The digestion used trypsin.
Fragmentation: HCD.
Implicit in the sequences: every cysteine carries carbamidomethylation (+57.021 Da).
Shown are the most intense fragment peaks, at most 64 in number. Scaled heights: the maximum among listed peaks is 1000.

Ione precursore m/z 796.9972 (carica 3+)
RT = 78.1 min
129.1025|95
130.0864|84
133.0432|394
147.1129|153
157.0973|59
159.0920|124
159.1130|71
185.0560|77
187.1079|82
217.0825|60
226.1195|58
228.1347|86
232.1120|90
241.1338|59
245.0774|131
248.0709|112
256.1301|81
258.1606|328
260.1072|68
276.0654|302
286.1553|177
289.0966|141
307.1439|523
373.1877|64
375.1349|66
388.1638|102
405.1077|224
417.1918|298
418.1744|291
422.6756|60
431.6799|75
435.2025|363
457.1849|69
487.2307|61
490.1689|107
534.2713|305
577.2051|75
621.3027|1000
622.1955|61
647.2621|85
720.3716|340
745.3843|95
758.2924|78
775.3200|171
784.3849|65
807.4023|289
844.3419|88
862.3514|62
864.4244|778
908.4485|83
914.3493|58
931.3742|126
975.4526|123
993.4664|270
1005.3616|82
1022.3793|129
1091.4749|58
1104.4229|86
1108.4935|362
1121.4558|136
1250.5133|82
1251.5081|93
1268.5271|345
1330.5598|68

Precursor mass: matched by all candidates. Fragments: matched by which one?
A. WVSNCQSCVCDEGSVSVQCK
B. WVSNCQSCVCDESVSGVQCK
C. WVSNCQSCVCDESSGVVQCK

Candidate A.

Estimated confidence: very high
Assignments: y1-18 (129.1025) | y1-17 (130.0864) | immonium C(cam) (133.0432) | y1 (147.1129) | immonium W (159.0920) | int. VS-28 (159.1130) | int. VS (187.1079) | int. DE-28 (217.0825) | int. VQ (228.1347) | int. CV-28 (232.1120) | int. DE (245.0774) | int. SC (248.0709) | a2 (258.1606) | int. CV (260.1072) | int. CD (276.0654) | b2 (286.1553) | int. CQ (289.0966) | y2 (307.1439) | b3 (373.1877) | int. VCD (375.1349) | int. VQC (388.1638) | int. CDE (405.1077) | y3-18 (417.1918) | y3-17 (418.1744) | y3 (435.2025) | b4 (487.2307) | int. SNCQ (490.1689) | y4 (534.2713) | y5 (621.3027) | b5 (647.2621) | y6 (720.3716) | b6-17 (758.2924) | b6 (775.3200) | y7 (807.4023) | b7-18 (844.3419) | b7 (862.3514) | y8 (864.4244) | y9-18 (975.4526) | y9 (993.4664) | b8-17 (1005.3616) | b8 (1022.3793) | y10-17 (1091.4749) | b9-17 (1104.4229) | y10 (1108.4935) | b9 (1121.4558) | y11-18 (1250.5133) | y11-17 (1251.5081) | y11 (1268.5271)